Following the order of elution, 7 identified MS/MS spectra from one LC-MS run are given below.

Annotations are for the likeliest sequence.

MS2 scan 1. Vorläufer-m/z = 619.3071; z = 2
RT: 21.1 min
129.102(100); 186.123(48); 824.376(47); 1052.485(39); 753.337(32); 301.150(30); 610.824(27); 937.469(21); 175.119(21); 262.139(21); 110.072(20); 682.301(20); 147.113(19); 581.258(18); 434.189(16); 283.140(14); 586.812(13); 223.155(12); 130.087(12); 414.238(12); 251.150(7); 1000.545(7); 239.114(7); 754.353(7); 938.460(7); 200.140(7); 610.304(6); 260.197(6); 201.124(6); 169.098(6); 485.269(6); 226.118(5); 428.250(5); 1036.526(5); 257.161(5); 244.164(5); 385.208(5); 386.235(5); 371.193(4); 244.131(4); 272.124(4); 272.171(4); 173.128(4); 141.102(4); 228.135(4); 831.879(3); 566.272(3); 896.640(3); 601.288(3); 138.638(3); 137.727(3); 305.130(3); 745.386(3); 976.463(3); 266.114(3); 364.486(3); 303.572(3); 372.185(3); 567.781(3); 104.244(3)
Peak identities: 147.113 y1 | 262.139 y2 | 434.189 y4 | 581.258 y5 | 682.301 y6 | 753.337 y7 | 824.376 y8 | 937.469 y9 | 1052.485 y10 | 186.123 b2 | 301.150 b3 | 414.238 b4 | 485.269 b5 | 976.463 b10 | 129.102 y1-H2O | 130.087 y1-NH3 | 244.131 y2-H2O | 169.098 b2-NH3 | 283.140 b3-H2O | 610.304 prec-H2O++ | 371.193 int(DLAA) | 428.250 int(KDLA)
Assignment: GKDLAATFGDDK 0.99
Cleavages seen: 9 of 11
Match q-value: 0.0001
From protein: 3-hydroxyacyl-CoA dehydrogenase type-2 (PSYICH_LOCUS13078, A0A9P0D7C0)
Precursor neutral mass: 1236.600 Da

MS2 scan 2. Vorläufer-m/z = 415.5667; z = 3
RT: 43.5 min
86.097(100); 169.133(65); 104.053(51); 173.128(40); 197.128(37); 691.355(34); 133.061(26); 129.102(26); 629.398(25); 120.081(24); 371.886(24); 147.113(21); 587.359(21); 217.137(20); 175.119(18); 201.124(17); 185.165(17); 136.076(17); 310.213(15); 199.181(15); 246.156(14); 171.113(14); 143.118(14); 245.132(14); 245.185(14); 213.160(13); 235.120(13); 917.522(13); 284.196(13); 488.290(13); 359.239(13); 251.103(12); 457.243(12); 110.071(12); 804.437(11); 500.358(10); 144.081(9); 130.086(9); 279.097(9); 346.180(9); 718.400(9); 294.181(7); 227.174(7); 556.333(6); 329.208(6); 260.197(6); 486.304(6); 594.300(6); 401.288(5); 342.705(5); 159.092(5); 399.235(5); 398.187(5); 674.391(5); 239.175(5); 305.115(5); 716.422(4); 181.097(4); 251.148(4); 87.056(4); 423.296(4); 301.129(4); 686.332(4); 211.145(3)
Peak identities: 147.113 y1 | 294.181 y2 | 457.243 y3 | 594.300 y4 | 691.355 y5 | 346.180 y5++ | 804.437 y6 | 917.522 y7 | 371.886 y9+++ | 129.102 y1-H2O | 130.086 y1-NH3 | 310.213 int(PVI) | 423.296 int(PVIL) | 86.097 imm. L/I | 104.053 imm. M | 110.071 imm. H | 120.081 imm. F | 136.076 imm. Y
Assignment: MPVILPHYFK 0.99
Cleavages seen: 8 of 9
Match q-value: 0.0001
From protein: Gem-associated protein 5 (PSYICH_LOCUS1519, A0A9P0G5A7)
Precursor neutral mass: 1243.678 Da

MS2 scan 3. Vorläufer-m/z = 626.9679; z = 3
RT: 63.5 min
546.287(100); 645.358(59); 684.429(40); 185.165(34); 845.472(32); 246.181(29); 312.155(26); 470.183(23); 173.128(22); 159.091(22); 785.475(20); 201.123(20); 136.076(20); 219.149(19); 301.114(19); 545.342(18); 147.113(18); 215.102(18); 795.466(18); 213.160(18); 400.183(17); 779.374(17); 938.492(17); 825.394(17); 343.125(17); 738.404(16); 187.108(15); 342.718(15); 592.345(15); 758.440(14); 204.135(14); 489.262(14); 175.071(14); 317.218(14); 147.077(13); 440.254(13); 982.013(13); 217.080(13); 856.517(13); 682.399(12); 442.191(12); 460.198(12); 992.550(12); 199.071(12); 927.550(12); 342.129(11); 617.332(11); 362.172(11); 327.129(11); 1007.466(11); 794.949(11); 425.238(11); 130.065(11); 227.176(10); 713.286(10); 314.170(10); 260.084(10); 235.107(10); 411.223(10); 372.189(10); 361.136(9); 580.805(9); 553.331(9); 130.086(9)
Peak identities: 147.113 y1 | 246.181 y2 | 489.262 y5 | 546.287 y6 | 645.358 y7 | 758.440 y8 | 845.472 y9 | 175.071 b2 | 130.086 y1-NH3 | 147.077 a2 | 301.114 int(GGAD) | 342.129 int(PDE) | 713.286 int(PDEQWG) | 159.091 imm. W
Assignment: SSPDEQWGFSLVGGADVK 0.99
Cleavages seen: 8 of 17
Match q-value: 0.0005
From protein: PDZ domain-containing protein (PSYICH_LOCUS9258, A0A9P0GFR4)
Precursor neutral mass: 1877.882 Da

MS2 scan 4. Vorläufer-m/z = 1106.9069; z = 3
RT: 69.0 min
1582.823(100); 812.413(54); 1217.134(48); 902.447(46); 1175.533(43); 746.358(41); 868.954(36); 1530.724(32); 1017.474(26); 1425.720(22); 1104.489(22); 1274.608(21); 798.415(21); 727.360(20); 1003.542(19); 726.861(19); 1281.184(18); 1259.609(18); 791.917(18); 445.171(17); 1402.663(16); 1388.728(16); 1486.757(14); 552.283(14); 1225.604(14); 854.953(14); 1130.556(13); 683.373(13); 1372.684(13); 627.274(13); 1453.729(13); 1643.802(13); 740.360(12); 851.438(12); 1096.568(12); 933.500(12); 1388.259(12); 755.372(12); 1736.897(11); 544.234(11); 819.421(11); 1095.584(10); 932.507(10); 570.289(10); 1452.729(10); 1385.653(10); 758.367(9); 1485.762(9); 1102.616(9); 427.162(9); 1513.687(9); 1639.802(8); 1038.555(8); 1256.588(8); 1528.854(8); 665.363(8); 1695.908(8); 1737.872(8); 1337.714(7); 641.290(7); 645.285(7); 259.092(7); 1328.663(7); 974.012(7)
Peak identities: 746.358 y6 | 902.447 y8 | 1017.474 y9 | 1130.556 y10 | 1259.609 y11 | 1372.684 y12 | 1485.762 y13 | 1582.823 y14 | 791.917 y14++ | 1695.908 y15 | 1217.134 y22++ | 1281.184 y23++ | 1337.714 y24++ | 1388.259 y25++ | 259.092 b2 | 445.171 b3 | 544.234 b4 | 645.285 b5 | 758.367 b6 | 1486.757 b13 | 812.413 b14++ | 1736.897 b15 | 868.954 b15++ | 974.012 b17++ | 427.162 b3-H2O | 627.274 b5-H2O | 740.360 b6-H2O
Assignment: EEWVTLKPTTPFGHLPILEIDGVPYSHSR 0.99
Cleavages seen: 16 of 28
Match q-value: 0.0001
From protein: glutathione transferase (PSYICH_LOCUS2825, A0A9P0CIJ5)
Precursor neutral mass: 3317.699 Da
Probably mixed in: SSGSAGGADVSIEYSADLTALSR, charge 2, m/z 1107.53; its peaks: 933.500 y9 | 1096.568 y10 | 1225.604 y11 | 1425.720 y13

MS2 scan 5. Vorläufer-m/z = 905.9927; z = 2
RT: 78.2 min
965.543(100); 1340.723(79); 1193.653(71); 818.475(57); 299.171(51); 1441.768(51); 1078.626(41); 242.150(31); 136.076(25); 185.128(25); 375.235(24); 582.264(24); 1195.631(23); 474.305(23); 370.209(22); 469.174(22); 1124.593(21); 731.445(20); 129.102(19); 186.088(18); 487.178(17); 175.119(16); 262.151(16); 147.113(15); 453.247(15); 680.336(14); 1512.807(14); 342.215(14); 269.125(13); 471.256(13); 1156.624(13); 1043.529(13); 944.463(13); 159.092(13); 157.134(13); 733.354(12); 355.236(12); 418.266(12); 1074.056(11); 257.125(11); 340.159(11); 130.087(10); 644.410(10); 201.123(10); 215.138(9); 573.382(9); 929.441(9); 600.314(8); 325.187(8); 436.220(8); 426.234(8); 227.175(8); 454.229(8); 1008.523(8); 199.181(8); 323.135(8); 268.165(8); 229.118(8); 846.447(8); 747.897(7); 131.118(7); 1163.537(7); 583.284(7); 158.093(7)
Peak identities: 175.119 y1 | 262.151 y2 | 375.235 y3 | 474.305 y4 | 644.410 y6 | 731.445 y7 | 818.475 y8 | 965.543 y9 | 1078.626 y10 | 1193.653 y11 | 1340.723 y12 | 1441.768 y13 | 1512.807 y14 | 185.128 b2 | 299.171 b3 | 370.209 b4 | 471.256 b5 | 733.354 b7 | 158.093 y1-NH3 | 747.897 y14-H2O++ | 453.247 b5-H2O | 454.229 b5-NH3 | 600.314 b6-H2O | 157.134 a2 | 342.215 a4 | 186.088 int(AN) | 201.123 int(LS) | 229.118 int(DI) | 257.125 int(ANA)
Assignment: LANATFDIFSSAVVLSR 0.99
Cleavages seen: 14 of 16
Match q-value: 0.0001
From protein: Very long-chain specific acyl-CoA dehydrogenase, mitochondrial (PSYICH_LOCUS4411, A0A9P0CMP5)
Precursor neutral mass: 1809.971 Da

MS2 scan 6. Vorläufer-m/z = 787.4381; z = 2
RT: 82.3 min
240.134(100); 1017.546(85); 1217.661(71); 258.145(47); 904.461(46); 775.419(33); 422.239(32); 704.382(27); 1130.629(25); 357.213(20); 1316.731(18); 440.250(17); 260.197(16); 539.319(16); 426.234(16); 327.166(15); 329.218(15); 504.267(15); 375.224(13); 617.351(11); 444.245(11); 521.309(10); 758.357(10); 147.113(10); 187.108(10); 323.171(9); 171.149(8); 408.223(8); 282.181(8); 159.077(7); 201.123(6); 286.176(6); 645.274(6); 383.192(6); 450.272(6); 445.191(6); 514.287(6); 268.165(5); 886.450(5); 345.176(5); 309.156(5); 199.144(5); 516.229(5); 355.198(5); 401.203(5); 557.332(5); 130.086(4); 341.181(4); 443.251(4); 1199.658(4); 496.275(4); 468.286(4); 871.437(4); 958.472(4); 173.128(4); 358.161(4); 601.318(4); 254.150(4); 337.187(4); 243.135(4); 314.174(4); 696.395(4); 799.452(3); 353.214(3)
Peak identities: 147.113 y1 | 260.197 y2 | 375.224 y3 | 504.267 y4 | 617.351 y5 | 704.382 y6 | 775.419 y7 | 904.461 y8 | 1017.546 y9 | 1130.629 y10 | 1217.661 y11 | 1316.731 y12 | 159.077 b2 | 258.145 b3 | 357.213 b4 | 444.245 b5 | 557.332 b6 | 799.452 b8 | 1199.658 b12 | 130.086 y1-NH3 | 886.450 y8-H2O | 240.134 b3-H2O | 426.234 b5-H2O | 539.319 b6-H2O | 329.218 a4 | 171.149 int(VV-CO) | 173.128 int(SI-CO) | 187.108 int(SV) | 199.144 int(VV) | 201.123 int(SI) | 243.135 int(IE) | 268.165 int(SVV-H2O) | 286.176 int(SVV) | 358.161 int(LED) | 401.203 int(IEAS) | 443.251 int(SIIE) | 445.191 int(SLED)
Assignment: ASVVSIIEASLEDIK 0.99
Cleavages seen: 13 of 14
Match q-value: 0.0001
From protein: Vitellogenin (PSYICH_LOCUS4159, A0A9P0GA57)
Precursor neutral mass: 1572.862 Da

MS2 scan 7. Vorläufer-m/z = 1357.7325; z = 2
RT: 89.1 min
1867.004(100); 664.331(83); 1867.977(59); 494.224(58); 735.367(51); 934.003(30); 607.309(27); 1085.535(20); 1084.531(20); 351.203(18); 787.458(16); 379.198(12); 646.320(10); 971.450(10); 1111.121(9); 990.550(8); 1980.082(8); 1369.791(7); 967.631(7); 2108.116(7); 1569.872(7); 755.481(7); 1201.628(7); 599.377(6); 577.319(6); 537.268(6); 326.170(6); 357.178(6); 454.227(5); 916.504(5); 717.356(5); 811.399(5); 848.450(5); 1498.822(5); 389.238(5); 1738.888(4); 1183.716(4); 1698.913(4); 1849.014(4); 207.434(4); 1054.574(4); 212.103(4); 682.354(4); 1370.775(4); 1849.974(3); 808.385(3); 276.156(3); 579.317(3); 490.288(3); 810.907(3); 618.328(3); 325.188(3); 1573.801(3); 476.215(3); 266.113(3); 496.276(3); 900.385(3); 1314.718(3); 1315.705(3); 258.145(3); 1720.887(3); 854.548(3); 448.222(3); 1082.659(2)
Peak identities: 276.156 y2 | 389.238 y3 | 599.377 y5 | 755.481 y6 | 854.548 y7 | 967.631 y8 | 1082.659 y9 | 1183.716 y10 | 1369.791 y11 | 1498.822 y12 | 1569.872 y13 | 1698.913 y14 | 1867.004 y16 | 934.003 y16++ | 1980.082 y17 | 990.550 y17++ | 1054.574 y19++ | 1111.121 y20++ | 266.113 b3 | 379.198 b4 | 494.224 b5 | 607.309 b6 | 664.331 b7 | 735.367 b8 | 848.450 b9 | 258.145 y2-H2O | 1849.974 y16-NH3 | 476.215 b5-H2O | 646.320 b7-H2O | 717.356 b8-H2O | 351.203 a4 | 579.317 a6 | 326.170 int(PID) | 357.178 int(DLGA) | 496.276 int(PIDLG)
Assignment: [-17.0265]-QGPIDLGAIPAEAEWTDIVRPIIEK 0.90
Cleavages seen: 19 of 24
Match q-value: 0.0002
From protein: Ubiquitin carboxyl-terminal hydrolase (PSYICH_LOCUS2372, A0A9P0CF93)
Precursor neutral mass: 2713.450 Da

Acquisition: Species: Psylliodes chrysocephalus. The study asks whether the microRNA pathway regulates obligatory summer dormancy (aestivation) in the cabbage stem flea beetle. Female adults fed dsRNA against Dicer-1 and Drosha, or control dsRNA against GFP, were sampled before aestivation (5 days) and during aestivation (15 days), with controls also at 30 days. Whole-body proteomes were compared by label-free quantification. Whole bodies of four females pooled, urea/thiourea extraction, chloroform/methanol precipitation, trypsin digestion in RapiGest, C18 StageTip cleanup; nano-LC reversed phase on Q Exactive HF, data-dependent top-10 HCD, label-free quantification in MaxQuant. Sample details: material: whole body, adult females (pool of 4). The proteins had been digested by trypsin. Ions fragmented via HCD.